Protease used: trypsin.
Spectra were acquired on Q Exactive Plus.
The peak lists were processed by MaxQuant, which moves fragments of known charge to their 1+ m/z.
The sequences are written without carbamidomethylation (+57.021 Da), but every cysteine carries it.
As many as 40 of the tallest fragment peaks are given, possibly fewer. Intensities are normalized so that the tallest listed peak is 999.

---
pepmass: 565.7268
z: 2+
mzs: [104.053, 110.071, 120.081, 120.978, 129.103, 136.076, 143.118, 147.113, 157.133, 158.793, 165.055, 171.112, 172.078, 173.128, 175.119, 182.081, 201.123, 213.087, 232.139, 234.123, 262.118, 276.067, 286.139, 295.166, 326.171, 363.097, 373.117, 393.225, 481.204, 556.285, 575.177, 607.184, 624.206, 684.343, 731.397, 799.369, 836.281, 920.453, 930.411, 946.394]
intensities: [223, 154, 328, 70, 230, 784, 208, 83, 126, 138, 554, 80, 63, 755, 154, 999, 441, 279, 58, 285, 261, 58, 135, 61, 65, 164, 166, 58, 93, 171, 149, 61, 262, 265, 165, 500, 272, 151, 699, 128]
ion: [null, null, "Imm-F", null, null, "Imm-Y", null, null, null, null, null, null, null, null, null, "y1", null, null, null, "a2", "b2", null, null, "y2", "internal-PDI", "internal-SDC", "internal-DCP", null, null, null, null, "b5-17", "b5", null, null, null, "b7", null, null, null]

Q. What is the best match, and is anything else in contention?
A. NFSDCPDIY
Match confidence: 0.98

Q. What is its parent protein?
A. Oxysterol-binding protein-related protein 2 (OSBPL2, Q9H1P3), residues 472 to 480.